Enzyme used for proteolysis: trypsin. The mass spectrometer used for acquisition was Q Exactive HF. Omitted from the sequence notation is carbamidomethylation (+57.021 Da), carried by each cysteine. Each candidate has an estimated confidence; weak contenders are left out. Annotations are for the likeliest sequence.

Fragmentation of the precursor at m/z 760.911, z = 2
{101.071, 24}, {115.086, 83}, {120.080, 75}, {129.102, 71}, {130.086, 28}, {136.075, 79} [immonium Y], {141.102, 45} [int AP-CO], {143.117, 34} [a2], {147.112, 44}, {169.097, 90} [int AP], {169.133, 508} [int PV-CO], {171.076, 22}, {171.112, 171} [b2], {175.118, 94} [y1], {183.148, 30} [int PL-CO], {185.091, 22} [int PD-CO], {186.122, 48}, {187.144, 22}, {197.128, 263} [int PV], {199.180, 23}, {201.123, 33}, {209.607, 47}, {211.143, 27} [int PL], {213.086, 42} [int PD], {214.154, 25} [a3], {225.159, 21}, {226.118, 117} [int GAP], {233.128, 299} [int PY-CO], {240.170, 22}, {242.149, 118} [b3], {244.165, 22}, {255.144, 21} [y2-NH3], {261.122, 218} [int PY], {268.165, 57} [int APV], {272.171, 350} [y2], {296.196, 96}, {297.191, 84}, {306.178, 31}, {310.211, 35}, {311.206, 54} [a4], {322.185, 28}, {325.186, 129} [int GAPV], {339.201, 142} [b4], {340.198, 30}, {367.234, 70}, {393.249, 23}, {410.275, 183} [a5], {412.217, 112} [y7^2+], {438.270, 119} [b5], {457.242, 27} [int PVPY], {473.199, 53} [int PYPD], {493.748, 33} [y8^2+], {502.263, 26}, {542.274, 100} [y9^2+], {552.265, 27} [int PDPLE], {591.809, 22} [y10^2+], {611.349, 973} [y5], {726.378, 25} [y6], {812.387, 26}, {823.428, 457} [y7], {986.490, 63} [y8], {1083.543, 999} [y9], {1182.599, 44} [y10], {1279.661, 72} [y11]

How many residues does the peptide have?
Its length is 14 residues.

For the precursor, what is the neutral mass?
From (m/z − 1.00728) × 2 we get 1519.807 Da.

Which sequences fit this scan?
LGAPVPYPDPLEPR (prob. 99%)

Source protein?
Osteocalcin (BGLAP, P02818), residues 57 to 70.

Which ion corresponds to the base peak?
m/z 1083.543 represents y9, namely the last 9 residues (PYPDPLEPR), charge 1+.